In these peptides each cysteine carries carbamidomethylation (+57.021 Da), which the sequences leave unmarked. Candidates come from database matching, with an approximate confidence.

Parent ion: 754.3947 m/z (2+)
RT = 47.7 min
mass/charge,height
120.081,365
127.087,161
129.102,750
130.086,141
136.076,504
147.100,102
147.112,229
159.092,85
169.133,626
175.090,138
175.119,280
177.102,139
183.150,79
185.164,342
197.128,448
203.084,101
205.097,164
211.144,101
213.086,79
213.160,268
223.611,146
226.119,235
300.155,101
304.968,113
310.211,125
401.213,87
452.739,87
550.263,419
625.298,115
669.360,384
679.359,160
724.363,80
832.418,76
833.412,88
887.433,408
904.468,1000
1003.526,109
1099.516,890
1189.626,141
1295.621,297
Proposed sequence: VLPVPDYVSHPER
Match confidence: confident
Next best: nothing close
Formula: C69H106N18O20
Precursor mass error: -5.5 ppm
Bond coverage: 8 of 12
From protein: U5 small nuclear ribonucleoprotein TSSC4 (Tssc4, Q9JHE7)
Organism: Mus musculus
Precursor neutral mass: 1506.775 Da
Identified fragments: immonium Y at 136.076, y1+ at 175.119, a2+ at 185.164, b2+ at 213.160, b3+ at 310.211, y3+ at 401.213, y9++ at 550.263, y5+ at 625.298, y6+ at 724.363, y7+ at 887.433, y9+ at 1099.516, y11+ at 1295.621

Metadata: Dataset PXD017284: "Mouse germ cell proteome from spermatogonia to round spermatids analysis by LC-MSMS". Derived from Mus musculus. Conditions of this sample: material: male germ cells; fraction: fraction 3. The protease here was trypsin. Mass spectrometer Q Exactive HF, fragmentation HCD.